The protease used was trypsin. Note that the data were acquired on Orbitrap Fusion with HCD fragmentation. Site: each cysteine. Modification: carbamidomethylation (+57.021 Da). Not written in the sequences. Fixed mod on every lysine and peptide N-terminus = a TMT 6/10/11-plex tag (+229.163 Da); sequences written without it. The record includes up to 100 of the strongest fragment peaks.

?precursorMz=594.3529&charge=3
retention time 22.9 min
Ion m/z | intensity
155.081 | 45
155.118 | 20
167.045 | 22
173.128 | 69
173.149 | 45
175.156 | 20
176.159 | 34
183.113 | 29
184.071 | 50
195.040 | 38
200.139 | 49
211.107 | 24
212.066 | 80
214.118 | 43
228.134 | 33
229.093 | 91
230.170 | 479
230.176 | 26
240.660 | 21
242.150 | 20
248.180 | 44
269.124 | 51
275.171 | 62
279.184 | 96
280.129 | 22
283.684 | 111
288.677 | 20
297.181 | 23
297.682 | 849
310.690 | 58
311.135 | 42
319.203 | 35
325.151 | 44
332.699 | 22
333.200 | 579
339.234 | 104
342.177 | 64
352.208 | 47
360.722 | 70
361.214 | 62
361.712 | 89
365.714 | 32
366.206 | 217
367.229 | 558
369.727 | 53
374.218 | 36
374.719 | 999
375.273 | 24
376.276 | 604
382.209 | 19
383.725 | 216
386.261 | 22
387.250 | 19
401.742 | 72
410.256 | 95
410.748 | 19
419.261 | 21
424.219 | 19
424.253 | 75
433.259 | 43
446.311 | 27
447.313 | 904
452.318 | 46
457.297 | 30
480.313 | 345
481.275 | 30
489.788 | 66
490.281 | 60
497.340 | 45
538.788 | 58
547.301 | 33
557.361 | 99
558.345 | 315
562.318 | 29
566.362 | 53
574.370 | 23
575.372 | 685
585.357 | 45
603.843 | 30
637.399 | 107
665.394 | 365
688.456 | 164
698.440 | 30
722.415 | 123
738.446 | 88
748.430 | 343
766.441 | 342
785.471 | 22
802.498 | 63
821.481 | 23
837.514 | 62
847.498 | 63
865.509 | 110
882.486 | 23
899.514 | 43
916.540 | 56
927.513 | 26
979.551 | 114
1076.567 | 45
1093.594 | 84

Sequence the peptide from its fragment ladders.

The precursor at m/z 594.3529 with charge 3+ has a neutral mass of 1780.037 Da.

y ions, from the C-terminus, starting at water plus a proton (19.018):
y1 376.276: +357.258 = K(+229.16)
y2 447.313: +71.037 = A
y3 575.372: +128.059 = Q
y4 688.456: +113.084 = L/I
y5 802.498: +114.042 = N
y6 916.540: +114.042 = N
What is left from the last y ion to MH+: 864.50 = residues left unassigned

b-ion series, N-terminus onward, starting at 1.007 (a proton):
b1 367.229: +366.222 = H with the terminal +229.16
b2 480.313: +113.084 = L/I
b4 665.394: +185.081 = maybe A + N, or G + Q; order not shown
b5 766.441: +101.047 = T
b6 865.509: +99.068 = V
b7 979.551: +114.042 = N
b8 1093.594: +114.043 = N

Partial sequence: HL(185.081 Da)TVNNLQAK. I and L are not distinguished.

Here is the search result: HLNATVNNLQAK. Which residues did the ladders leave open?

The gap of 185.081 is NA, calculated 185.080.
The peptide's calculated mass is 1780.036 Da.

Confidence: very strong, 99%
Labelled peaks:
mz,ion
374.72,b5-H2O++
447.31,y2
297.68,b3++
575.37,y3
376.28,y1
333.20,b4++
367.23,b1
230.17,cleaved tag
665.39,b4
480.31,b2
748.43,b5-H2O
766.44,b5
558.35,y3-NH3
383.73,b5++
688.46,y4
979.55,b7
865.51,b6
637.40,a4
339.23,a1
557.36,y3-H2O
229.09,NN internal
738.45,a5
1093.59,b8
424.25,b6-H2O++
342.18,NNL internal
847.50,b6-H2O
802.50,y5
837.51,a6
490.28,b7++
538.79,b8-NH3++
916.54,y6
566.36,a3
200.14,LN-CO internal
452.32,a2
1076.57,b8-NH3
214.12,VN internal
433.26,b6++
899.51,y6-NH3
228.13,LN internal
547.30,b8++
481.28,b7-H2O++
603.84,b9++
785.47,y5-NH3
240.66,b2++
242.15,LQ internal
288.68,b3-H2O++